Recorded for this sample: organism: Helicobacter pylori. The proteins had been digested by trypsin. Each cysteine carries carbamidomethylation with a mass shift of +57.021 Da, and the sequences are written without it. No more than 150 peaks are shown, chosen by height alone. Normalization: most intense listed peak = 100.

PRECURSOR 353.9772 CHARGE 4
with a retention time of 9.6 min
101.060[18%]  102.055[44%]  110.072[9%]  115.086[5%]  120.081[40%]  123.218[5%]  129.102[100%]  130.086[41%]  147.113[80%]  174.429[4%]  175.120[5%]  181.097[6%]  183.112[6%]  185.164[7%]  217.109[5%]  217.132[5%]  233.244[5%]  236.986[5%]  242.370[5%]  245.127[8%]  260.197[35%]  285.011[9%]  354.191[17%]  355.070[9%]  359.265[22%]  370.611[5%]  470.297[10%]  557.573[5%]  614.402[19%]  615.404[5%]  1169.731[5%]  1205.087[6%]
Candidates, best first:
  IKKPFLPTEVLK: 90%
Mods: none
Molecular formula: C69H117N15O16
Monoisotopic mass: 1411.8803 Da
Share of listed intensity explained: 75%
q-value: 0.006
Precursor neutral mass: 1411.880 Da
Residues the ladder does not order: I1-F5, L6-E9
Annotated peaks: {"102.055": "Imm-E", "120.081": "Imm-F", "129.102": "y1-H2O", "130.086": "y1-NH3", "147.113": "y1", "217.132": "internal PF-CO", "245.127": "internal PF", "260.197": "y2", "359.265": "y3", "470.297": "y4-H2O", "614.402": "b5", "615.404": "b5 M+1"}